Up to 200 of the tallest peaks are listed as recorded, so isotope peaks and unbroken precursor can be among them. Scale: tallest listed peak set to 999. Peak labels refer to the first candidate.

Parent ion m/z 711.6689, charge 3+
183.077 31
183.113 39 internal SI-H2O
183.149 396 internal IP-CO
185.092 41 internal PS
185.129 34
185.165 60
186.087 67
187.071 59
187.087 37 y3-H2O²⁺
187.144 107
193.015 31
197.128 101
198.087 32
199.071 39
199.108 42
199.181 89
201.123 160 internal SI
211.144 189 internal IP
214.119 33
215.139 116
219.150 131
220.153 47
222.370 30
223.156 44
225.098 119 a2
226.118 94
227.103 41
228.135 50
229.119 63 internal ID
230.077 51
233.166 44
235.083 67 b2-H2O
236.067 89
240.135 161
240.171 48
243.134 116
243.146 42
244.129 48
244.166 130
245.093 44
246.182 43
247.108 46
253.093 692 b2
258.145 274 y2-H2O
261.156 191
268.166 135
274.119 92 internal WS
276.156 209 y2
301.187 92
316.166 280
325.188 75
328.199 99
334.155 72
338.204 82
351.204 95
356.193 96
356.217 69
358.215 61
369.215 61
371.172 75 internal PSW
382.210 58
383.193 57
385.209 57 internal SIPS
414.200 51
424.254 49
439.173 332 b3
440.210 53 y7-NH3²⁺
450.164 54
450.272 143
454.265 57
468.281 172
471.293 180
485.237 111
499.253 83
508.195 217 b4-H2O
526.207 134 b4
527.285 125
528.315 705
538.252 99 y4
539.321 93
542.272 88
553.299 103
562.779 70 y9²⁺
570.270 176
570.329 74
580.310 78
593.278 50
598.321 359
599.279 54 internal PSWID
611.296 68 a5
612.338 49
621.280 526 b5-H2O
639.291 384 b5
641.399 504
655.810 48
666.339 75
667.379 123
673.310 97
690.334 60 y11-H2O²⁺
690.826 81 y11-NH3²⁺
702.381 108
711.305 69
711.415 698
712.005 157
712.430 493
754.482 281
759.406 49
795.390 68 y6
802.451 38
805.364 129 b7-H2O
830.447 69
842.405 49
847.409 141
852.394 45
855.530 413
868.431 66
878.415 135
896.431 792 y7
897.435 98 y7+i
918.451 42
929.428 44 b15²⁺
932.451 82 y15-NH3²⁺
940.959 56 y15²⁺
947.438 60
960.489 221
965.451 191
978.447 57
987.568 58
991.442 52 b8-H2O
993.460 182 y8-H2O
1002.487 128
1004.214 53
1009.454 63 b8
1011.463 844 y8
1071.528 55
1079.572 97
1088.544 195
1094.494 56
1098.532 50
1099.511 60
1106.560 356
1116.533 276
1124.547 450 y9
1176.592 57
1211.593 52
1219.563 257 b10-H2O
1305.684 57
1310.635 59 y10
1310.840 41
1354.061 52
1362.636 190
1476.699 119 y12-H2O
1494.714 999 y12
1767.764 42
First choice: DHWSIPSWIDTEKFDEK
Probability: 99%
Next best: none in contention
Elemental formula: C98H137N23O31; Share of listed intensity explained: 41%; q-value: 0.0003; Protein: Probable mannosyltransferase KTR3 (KTR3, P38130); Location: 153-169; Order taken from the database: D1-H2, P6-S7, E12-K13, F14-D15, E16-K17

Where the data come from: The biological material was derived from Saccharomyces cerevisiae. Experimental condition: material: affinity pull-down eluate. The sample was digested using trypsin. The mass spectrometer used for acquisition was Orbitrap Fusion Lumos. Multiply charged fragments may be listed at their singly charged m/z, since the data were charge-deconvoluted.